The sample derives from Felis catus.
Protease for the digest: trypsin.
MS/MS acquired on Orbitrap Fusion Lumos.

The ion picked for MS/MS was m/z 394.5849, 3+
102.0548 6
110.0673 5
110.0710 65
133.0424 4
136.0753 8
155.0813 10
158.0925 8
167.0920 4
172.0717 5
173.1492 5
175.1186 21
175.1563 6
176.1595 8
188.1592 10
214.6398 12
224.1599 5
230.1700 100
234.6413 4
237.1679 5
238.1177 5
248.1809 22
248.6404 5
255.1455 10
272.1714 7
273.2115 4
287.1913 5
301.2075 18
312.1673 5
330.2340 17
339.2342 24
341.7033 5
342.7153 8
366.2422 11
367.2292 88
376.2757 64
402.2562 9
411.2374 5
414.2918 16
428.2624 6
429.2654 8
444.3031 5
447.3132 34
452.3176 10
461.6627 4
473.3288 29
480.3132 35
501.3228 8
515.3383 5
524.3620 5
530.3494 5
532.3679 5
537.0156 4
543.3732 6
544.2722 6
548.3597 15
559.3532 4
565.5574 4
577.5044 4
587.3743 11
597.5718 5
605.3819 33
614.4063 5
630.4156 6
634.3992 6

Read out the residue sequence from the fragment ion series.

The precursor at m/z 394.5849, charge 3+, has a neutral mass of 1180.733 Da.

y series read C-terminus first; origin at water plus a proton (19.018):
y1 376.2757: +357.2579 = K(+229.16)
y2 447.3132: +71.0375 = A
y3 548.3597: +101.0465 = T
y4 605.3819: +57.0222 = G
Mass difference, last y ion to MH+: 576.36 = a gap, not read here

b series, read from the N-terminus, beginning at a proton (1.007):
b1 367.2292: +366.2219 = H with the terminal +229.16
b2 480.3132: +113.0840 = L/I

Given the precursor mass, the b ion at 480.3132 and the y ion at 605.3819 break bonds that are 97.05 apart: P

Sequence matched: [+229.1629]-HLPGTAK[+229.1629] (theoretical mass 1180.733 Da). The masses do not tell L from I, so that choice is not read from the ladders.

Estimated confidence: confident
Peak identities: 110.0710 = imm. H | 155.0813 = PG internal | 224.1599 = y2++ | 230.1700 = tag ion | 339.2342 = a1 | 342.7153 = y5-H2O++ | 367.2292 = b1 | 376.2757 = y1 | 447.3132 = y2 | 452.3176 = a2 | 480.3132 = b2 | 530.3494 = y3-H2O | 548.3597 = y3 | 559.3532 = b3-H2O | 587.3743 = y4-H2O | 605.3819 = y4